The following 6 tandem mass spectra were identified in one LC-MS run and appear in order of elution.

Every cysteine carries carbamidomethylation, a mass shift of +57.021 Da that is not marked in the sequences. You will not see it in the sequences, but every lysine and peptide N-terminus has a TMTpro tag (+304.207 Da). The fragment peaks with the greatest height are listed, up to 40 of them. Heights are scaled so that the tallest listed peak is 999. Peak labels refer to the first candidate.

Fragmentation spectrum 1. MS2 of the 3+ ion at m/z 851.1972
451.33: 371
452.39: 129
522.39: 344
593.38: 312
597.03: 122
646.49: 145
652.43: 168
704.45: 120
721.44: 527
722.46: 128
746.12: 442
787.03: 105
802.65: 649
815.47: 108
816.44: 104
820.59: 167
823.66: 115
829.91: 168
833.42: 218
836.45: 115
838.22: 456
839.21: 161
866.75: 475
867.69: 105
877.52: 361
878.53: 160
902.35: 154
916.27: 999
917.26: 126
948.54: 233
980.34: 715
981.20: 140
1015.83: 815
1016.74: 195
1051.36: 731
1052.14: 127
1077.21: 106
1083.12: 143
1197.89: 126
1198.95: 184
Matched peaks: 451.33 [y1], 522.39 [y2], 593.38 [y3], 721.44 [y4], 820.59 [y5], 877.52 [y6], 948.54 [y7], 597.03 [b6^2], 646.49 [b7^2], 746.12 [b9^2], 802.65 [b10^2], 838.22 [b11^2], 866.75 [b12^2], 916.27 [b13^2], 980.34 [b14^2], 1015.83 [b15^2], 1051.36 [b16^2], 704.45 [y4-NH3], 452.39 [y1 13C], 722.46 [y4 13C], 878.53 [y6 13C]
Best hit: KGDALVVAQLAGVQAAK
Confidence in the match: 99%
Calculated mass: 2550.5679 Da
Matched intensity: 76%
Cleavages seen: 10 of 16
Species: Homo sapiens
Neutral mass: 2550.570 Da
Order not fixed by the main ion series: K1-V6, A8-Q9

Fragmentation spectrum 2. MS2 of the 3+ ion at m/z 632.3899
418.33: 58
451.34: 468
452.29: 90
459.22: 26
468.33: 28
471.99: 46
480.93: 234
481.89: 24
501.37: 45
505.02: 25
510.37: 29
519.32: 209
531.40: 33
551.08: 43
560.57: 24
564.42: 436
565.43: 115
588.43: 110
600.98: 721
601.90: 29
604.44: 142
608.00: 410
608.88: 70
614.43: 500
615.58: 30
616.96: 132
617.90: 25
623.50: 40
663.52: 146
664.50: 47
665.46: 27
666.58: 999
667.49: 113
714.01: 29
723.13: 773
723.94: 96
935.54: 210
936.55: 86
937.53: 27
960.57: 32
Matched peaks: 451.34 [y1], 564.42 [y2], 663.52 [y3], 960.57 [y6], 480.93 [y6^2], 604.44 [b3], 935.54 [b6], 468.33 [b6^2], 616.96 [b9^2], 666.58 [b10^2], 723.13 [b11^2], 608.00 [b9-H2O^2], 714.01 [b11-H2O^2], 452.29 [y1 13C], 565.43 [y2 13C], 664.50 [y3 13C], 936.55 [b6 13C]
Best hit: ALDMSLPSLVLK
Confidence in the match: 90%
Calculated mass: 1894.1459 Da
Matched intensity: 65%
Cleavages seen: 5 of 11
Species: Homo sapiens
Neutral mass: 1894.148 Da
Order not fixed by the main ion series: A1-D3, M4-L6, P7-L9

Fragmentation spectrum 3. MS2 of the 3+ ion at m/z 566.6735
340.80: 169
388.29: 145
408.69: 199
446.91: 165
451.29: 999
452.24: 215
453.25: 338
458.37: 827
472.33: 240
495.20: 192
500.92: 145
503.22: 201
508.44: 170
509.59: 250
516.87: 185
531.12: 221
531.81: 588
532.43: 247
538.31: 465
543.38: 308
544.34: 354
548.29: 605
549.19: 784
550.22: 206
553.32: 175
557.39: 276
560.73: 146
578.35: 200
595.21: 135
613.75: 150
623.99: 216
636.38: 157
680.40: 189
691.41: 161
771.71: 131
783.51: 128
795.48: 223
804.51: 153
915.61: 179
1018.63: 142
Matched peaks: 472.33 [y4], 543.38 [y5], 680.40 [y6], 340.80 [y6^2], 795.48 [y7], 548.29 [y10^2], 691.41 [b3], 804.51 [b4], 1018.63 [b6], 578.35 [b7^2], 613.75 [b8^2], 500.92 [b6-H2O^2], 560.73 [precursor-H2O^3]
Best hit: IWSLVDHALIAR
Confidence in the match: 99%
Calculated mass: 1696.9949 Da
Matched intensity: 26%
Cleavages seen: 7 of 11
Species: Homo sapiens
Neutral mass: 1696.999 Da
Order not fixed by the main ion series: I1-W2, L9-R12

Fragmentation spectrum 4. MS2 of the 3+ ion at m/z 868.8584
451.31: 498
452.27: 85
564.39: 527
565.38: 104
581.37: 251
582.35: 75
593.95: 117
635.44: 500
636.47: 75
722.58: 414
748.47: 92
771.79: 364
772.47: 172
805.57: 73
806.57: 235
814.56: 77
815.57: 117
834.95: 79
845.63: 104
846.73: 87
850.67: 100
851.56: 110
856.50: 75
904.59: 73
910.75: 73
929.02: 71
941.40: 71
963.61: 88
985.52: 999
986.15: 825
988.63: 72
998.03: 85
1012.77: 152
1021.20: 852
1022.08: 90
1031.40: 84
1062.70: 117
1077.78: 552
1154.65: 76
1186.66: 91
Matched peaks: 451.31 [y1], 564.39 [y2], 635.44 [y3], 748.47 [y4], 1062.70 [y7], 1012.77 [y16^2], 581.37 [b2], 1186.66 [b8], 593.95 [b8^2], 722.58 [b10^2], 771.79 [b11^2], 815.57 [b12^2], 929.02 [b14^2], 985.52 [b15^2], 1021.20 [b16^2], 1077.78 [b17^2], 845.63 [y5-NH3], 814.56 [y12-H2O^2], 806.57 [b12-H2O^2], 452.27 [y1 13C], 565.38 [y2 13C], 582.35 [b2 13C], 636.47 [y3 13C]
Best hit: LYPPLANIQEVSINIAIK
Confidence in the match: 90%
Calculated mass: 2603.5548 Da
Matched intensity: 74%
Cleavages seen: 9 of 17
Species: Homo sapiens
Neutral mass: 2603.553 Da
Order not fixed by the main ion series: L1-Y2, P3-I8, Q9-E10, I13-N14

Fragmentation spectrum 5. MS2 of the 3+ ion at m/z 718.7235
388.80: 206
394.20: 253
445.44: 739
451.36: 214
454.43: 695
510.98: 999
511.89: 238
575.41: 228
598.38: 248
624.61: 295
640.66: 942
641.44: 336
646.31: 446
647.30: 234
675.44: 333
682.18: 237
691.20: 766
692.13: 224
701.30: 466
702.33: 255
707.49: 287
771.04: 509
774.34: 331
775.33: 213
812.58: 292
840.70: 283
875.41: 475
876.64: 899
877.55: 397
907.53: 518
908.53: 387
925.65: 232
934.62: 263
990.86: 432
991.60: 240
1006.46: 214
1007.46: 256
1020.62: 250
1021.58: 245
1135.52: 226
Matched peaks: 646.31 [y5], 774.34 [y6], 875.41 [y7], 1006.46 [y8], 624.61 [y10^2], 907.53 [b5], 1020.62 [b6], 640.66 [b8^2], 691.20 [b9^2], 876.64 [b12^2], 990.86 [b14^2], 675.44 [b3-H2O], 647.30 [y5 13C], 775.33 [y6 13C], 908.53 [b5 13C]
Best hit: LFQTIIQMTQNEDLR
Confidence in the match: 90%
Calculated mass: 2153.1475 Da
Matched intensity: 44%
Cleavages seen: 8 of 14
Species: Homo sapiens
Neutral mass: 2153.149 Da
Order not fixed by the main ion series: L1-I5, N11-E12, D13-L14

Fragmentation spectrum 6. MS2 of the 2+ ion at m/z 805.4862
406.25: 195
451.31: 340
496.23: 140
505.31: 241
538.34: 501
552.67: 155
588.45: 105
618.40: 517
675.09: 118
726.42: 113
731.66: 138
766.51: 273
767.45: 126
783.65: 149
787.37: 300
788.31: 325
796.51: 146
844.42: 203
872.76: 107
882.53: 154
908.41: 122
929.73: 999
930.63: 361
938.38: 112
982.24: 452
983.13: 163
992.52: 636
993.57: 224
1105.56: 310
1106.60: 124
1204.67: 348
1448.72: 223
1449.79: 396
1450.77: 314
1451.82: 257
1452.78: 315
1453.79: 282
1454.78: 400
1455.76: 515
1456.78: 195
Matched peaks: 766.51 [y6], 992.52 [y8], 1105.56 [y9], 1204.67 [y10], 406.25 [b1], 505.31 [b2], 618.40 [b3], 844.42 [b5], 796.51 [precursor-H2O^2], 767.45 [y6 13C], 993.57 [y8 13C], 1106.60 [y9 13C]
Best hit: TVLPEFLAFLR
Confidence in the match: 90%
Calculated mass: 1608.9564 Da
Matched intensity: 30%
Cleavages seen: 4 of 10
Species: Homo sapiens
Neutral mass: 1608.958 Da
Order not fixed by the main ion series: P4-E5, F6-R11

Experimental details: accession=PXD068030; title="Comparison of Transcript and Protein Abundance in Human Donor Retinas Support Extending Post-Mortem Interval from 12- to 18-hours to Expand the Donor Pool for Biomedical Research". Derived from Homo sapiens. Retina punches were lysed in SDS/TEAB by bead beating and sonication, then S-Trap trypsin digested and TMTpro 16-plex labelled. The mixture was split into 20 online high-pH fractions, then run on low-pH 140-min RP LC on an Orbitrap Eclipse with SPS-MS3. The sample: material: retina (macular punch inferior to fovea); mixed in multiplex: post-mortem interval 12 h and 18 h, 7 donors; fraction: high pH fraction 34% acetonitrile. Protease: trypsin. The instrument in this experiment was Orbitrap Eclipse; ions were fragmented by CID. Fragment masses are of low resolution, good to about 0.5 m/z.